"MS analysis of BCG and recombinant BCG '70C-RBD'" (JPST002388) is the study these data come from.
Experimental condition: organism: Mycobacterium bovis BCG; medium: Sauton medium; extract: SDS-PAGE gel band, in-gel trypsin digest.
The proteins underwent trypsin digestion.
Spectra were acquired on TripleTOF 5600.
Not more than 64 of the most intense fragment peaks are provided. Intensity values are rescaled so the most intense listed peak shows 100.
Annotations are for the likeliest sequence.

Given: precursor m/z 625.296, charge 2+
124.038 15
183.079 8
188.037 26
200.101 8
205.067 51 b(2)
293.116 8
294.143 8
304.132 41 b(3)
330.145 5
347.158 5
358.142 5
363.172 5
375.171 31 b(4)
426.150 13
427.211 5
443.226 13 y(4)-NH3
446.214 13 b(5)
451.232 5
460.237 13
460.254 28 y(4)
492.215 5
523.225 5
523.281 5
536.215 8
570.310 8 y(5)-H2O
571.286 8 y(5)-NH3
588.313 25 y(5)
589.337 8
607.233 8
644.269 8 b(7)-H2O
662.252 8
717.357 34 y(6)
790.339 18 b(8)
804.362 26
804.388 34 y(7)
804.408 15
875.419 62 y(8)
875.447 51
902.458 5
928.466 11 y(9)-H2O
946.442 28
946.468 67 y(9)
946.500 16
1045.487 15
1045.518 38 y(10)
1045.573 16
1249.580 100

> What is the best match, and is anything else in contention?
- GM[Oxidation]VAASEQPTSR (0.99)

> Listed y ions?
y4, y5, y6, y7, y8, y9 and y10.